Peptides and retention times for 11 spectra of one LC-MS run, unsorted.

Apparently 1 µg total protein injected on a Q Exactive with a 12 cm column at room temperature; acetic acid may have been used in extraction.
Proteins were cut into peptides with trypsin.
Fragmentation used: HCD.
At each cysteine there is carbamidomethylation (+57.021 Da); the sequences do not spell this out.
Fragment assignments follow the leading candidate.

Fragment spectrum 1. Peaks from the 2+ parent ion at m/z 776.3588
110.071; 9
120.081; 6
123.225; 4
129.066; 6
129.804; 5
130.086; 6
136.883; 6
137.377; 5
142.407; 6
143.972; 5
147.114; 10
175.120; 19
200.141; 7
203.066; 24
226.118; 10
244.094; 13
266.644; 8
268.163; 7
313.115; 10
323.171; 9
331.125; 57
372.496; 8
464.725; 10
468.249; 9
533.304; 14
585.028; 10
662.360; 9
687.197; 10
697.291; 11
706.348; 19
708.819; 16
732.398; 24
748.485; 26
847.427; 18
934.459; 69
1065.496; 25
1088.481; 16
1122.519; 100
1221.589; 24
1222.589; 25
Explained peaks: 175.12 is y1 | 203.07 is b2 | 244.09 is internal-DQ | 313.12 is b3-H2O | 331.13 is b3 | 533.30 is y5 | 732.40 is y7 | 847.43 is y8 | 934.46 is y9 | 1065.50 is y10 | 1122.52 is y11 | 1221.59 is y12 | 1222.59 is y12 M+1
Top candidate: SDQVGMSDAQSLSAR
Est. probability: 99%
Eluted at 28.6 min

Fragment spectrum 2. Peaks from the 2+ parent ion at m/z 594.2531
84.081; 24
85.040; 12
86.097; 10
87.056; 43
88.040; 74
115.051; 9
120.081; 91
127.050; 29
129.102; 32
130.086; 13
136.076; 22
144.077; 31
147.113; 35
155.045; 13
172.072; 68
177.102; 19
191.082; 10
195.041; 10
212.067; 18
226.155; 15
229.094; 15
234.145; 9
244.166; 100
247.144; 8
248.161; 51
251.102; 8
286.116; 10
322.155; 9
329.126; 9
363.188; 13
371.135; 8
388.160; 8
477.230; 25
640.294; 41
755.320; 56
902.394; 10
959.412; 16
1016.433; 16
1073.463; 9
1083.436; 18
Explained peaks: 84.08 is Imm-K-NH3 | 87.06 is a1 | 88.04 is Imm-D | 115.05 is internal-GG | 120.08 is Imm-F | 129.10 is y1-H2O | 130.09 is y1-NH3 | 136.08 is Imm-Y | 144.08 is a2 | 147.11 is y1 | 155.05 is b2-NH3 | 172.07 is b2 | 212.07 is b3-NH3 | 229.09 is b3 | 248.16 is y2 | 286.12 is b4 | 363.19 is y3 | 477.23 is y4 | 640.29 is y5 | 755.32 is y6 | 902.39 is y7 | 959.41 is y8 | 1016.43 is y9 | 1073.46 is y10
Top candidate: NGGGFDYNDTK
Est. probability: 99%
Eluted at 18.7 min

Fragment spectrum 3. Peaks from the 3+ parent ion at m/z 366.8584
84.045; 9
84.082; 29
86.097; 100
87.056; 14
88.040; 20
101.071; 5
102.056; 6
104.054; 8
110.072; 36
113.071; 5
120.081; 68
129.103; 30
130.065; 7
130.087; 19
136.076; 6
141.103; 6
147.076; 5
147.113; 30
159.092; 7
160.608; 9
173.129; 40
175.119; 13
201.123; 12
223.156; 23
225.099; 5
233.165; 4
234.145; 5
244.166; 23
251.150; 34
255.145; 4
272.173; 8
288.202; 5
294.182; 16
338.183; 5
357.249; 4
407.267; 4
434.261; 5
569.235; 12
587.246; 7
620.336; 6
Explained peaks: 84.08 is Imm-K-NH3 | 86.10 is Imm-L/I | 87.06 is Imm-N | 88.04 is Imm-D | 110.07 is Imm-H | 120.08 is Imm-F | 129.10 is y1-H2O | 130.09 is y1-NH3 | 147.11 is y1 | 223.16 is a2 | 251.15 is b2 | 294.18 is y2 | 407.27 is y3
Top candidate: HLPNDDLFK
Est. probability: 99%
Eluted at 31.1 min

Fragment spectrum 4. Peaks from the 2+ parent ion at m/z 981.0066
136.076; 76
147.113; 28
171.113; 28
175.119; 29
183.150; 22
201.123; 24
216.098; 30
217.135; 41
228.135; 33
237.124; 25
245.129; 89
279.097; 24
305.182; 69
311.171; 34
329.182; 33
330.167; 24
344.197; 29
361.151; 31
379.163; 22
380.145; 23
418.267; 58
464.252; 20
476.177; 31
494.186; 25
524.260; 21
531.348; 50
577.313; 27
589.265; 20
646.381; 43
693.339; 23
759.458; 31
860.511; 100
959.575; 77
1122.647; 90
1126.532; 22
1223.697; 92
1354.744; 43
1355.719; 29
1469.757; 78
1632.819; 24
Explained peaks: 136.08 is Imm-Y | 147.11 is y1 | 171.11 is b2 | 201.12 is y2-NH3 | 216.10 is internal-GGT | 228.14 is b3 | 279.10 is internal-YD | 305.18 is y3 | 311.17 is b4-H2O | 329.18 is b4 | 330.17 is internal-TLD | 379.16 is internal-GGTY | 380.15 is internal-TYD | 418.27 is y4 | 531.35 is y5 | 589.27 is b6-H2O | 646.38 is y6 | 759.46 is y7 | 860.51 is y8 | 959.58 is y9 | 1122.65 is y10 | 1223.70 is y11 | 1354.74 is y12 | 1469.76 is y13 | 1632.82 is y14
Top candidate: IGGTYDMTYVTLDILSAK
Est. probability: 99%
Eluted at 80.1 min

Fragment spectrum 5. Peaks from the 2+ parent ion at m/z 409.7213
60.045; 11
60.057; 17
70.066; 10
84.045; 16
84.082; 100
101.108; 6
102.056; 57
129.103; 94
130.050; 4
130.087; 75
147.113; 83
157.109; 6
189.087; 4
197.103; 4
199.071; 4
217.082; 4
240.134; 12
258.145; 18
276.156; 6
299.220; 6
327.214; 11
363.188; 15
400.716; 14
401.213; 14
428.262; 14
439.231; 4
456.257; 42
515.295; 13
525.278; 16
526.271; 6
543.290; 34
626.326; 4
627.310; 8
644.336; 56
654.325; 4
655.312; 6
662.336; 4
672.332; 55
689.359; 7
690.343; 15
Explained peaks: 60.05 is Imm-S | 84.05 is Imm-E-H2O | 84.08 is Imm-K-NH3 | 101.11 is Imm-K | 102.06 is Imm-E | 129.10 is y1-H2O | 130.09 is y1-NH3 | 147.11 is y1 | 189.09 is internal-ES-CO | 197.10 is b2-NH3 | 199.07 is internal-ES-H2O | 217.08 is internal-ES | 258.15 is y2-H2O | 276.16 is y2 | 299.22 is a3 | 327.21 is b3 | 363.19 is y3 | 400.72 is parent-H2O^2 | 401.21 is parent-NH3^2 | 428.26 is a4 | 439.23 is b4-NH3 | 456.26 is b4 | 515.30 is a5 | 525.28 is b5-H2O | 543.29 is b5 | 644.34 is a6 | 654.33 is b6-H2O | 662.34 is y6 | 672.33 is b6
Top candidate: RGLESEK
Est. probability: 99%
Eluted at 6.7 min

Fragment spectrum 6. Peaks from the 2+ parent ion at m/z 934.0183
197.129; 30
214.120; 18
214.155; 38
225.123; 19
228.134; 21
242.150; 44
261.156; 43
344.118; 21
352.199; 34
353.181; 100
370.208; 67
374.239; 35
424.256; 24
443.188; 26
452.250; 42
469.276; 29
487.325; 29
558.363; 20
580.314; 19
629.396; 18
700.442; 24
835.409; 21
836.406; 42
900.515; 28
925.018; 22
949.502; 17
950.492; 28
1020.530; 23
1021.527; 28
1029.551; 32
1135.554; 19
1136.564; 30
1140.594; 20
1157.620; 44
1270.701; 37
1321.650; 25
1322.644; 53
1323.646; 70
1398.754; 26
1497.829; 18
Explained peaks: 214.12 is internal-AAA | 214.16 is a2 | 225.12 is b2-NH3 | 228.13 is internal-QV | 242.15 is b2 | 261.16 is y3 | 352.20 is b3-H2O | 353.18 is b3-NH3 | 370.21 is b3 | 374.24 is y4 | 452.25 is b4-NH3 | 469.28 is b4 | 487.33 is y5 | 558.36 is y6 | 580.31 is b5-NH3 | 629.40 is y7 | 700.44 is y8 | 900.52 is y10 | 925.02 is parent-H2O^2 | 949.50 is b8-H2O | 950.49 is b8-NH3 | 1021.53 is b9-NH3 | 1029.55 is y11 | 1140.59 is y12-NH3 | 1157.62 is y12 | 1270.70 is y13 | 1398.75 is y14 | 1497.83 is y15
Top candidate: QLQVQIQEAEAAALLGGK
Est. probability: 99%
Eluted at 64.0 min

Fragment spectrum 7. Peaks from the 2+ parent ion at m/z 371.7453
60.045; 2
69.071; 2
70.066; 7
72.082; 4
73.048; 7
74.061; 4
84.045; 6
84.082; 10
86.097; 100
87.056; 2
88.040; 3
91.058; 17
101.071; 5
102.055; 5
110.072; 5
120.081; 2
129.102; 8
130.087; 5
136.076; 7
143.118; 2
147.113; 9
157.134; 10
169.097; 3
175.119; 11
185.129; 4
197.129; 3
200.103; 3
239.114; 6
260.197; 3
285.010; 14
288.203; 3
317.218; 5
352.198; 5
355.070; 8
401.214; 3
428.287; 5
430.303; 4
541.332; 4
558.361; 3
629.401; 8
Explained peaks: 84.05 is Imm-Q-NH3 | 84.08 is Imm-K-NH3 | 86.10 is Imm-L/I | 101.07 is Imm-Q | 129.10 is y1-H2O | 130.09 is y1-NH3 | 147.11 is y1 | 157.13 is a2 | 185.13 is b2 | 200.10 is internal-AQ | 260.20 is y2 | 317.22 is y3 | 430.30 is y4 | 541.33 is y5-NH3 | 558.36 is y5 | 629.40 is y6
Top candidate: LAQIGLK
Est. probability: 99%
Eluted at 23.3 min

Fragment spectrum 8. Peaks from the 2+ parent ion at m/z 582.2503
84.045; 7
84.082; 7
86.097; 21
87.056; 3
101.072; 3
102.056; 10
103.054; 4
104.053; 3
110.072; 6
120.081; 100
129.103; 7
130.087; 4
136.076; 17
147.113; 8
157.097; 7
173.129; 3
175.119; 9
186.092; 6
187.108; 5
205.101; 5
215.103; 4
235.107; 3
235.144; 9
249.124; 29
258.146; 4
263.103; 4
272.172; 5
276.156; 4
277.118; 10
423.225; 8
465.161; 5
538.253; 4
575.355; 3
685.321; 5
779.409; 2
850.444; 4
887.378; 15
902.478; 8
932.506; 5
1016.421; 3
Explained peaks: 84.05 is Imm-E-H2O | 84.08 is Imm-K-NH3 | 102.06 is Imm-E | 120.08 is Imm-F | 129.10 is y1-H2O | 130.09 is y1-NH3 | 147.11 is y1 | 235.11 is internal-DF-CO | 249.12 is a2 | 258.15 is y2-H2O | 263.10 is internal-DF | 276.16 is y2 | 277.12 is b2 | 423.23 is y3 | 465.16 is internal-SDFD | 538.25 is y4 | 685.32 is y5 | 887.38 is y7 | 1016.42 is y8
Top candidate: FESDFDFEK
Est. probability: 99%
Eluted at 43.9 min

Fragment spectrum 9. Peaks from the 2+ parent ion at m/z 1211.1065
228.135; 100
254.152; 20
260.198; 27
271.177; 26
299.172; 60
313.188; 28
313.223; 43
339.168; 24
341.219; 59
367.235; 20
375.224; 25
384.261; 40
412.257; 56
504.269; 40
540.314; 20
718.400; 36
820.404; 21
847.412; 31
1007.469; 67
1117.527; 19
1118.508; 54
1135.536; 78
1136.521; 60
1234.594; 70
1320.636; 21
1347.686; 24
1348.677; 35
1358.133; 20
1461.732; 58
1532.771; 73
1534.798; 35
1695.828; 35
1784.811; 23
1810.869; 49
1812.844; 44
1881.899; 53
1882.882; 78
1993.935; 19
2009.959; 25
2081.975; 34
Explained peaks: 228.14 is b3 | 260.20 is y2 | 299.17 is internal-ANL | 313.19 is internal-LAQ | 313.22 is a4 | 341.22 is b4 | 375.22 is y3 | 384.26 is a5 | 412.26 is b5 | 504.27 is y4 | 540.31 is b6 | 718.40 is y6 | 1007.47 is y8 | 1117.53 is y9-H2O | 1118.51 is y9-NH3 | 1135.54 is y9 | 1234.59 is y10 | 1347.69 is y11 | 1461.73 is y12 | 1532.77 is y13 | 1695.83 is y14 | 1810.87 is y15 | 1881.90 is y16 | 2009.96 is y17
Top candidate: GGLLAQADYANLVQCETLEDLK
Est. probability: 99%
Eluted at 70.7 min

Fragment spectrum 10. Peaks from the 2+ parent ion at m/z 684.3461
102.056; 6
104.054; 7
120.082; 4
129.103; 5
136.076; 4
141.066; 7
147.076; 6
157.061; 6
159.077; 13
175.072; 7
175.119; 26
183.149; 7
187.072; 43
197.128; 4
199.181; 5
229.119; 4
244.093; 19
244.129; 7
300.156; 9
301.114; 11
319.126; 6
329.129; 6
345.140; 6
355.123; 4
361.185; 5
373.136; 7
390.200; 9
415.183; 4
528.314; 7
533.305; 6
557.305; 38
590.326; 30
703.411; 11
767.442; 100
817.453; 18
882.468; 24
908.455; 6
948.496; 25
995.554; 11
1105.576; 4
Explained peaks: 102.06 is Imm-E | 159.08 is a2 | 175.12 is y1 | 187.07 is b2 | 197.13 is internal-PV | 229.12 is internal-LD | 244.09 is b3 | 300.16 is internal-GEL | 345.14 is a4 | 355.12 is b4-H2O | 361.19 is y3 | 373.14 is b4 | 415.18 is internal-GELD | 557.31 is y5 | 767.44 is y7 | 882.47 is y8 | 995.55 is y9
Top candidate: GEGELDPIPVADR
Est. probability: 99%
Eluted at 39.6 min

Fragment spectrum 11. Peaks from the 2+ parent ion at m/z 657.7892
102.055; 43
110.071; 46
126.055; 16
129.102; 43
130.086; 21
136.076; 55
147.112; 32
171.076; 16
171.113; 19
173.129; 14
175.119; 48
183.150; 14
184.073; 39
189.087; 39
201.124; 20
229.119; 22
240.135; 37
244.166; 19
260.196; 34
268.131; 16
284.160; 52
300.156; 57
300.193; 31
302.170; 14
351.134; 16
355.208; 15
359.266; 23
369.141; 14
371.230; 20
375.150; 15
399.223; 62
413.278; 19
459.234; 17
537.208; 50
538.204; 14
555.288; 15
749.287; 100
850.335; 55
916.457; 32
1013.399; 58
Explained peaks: 136.08 is Imm-Y | 171.08 is b2-H2O | 175.12 is y1 | 189.09 is b2 | 284.16 is b3-H2O | 302.17 is b3 | 375.15 is y6^2 | 537.21 is y4 | 749.29 is y6 | 850.34 is y7 | 1013.40 is y8
Top candidate: TSIYTPDSCDR
Est. probability: 99%
Eluted at 21.8 min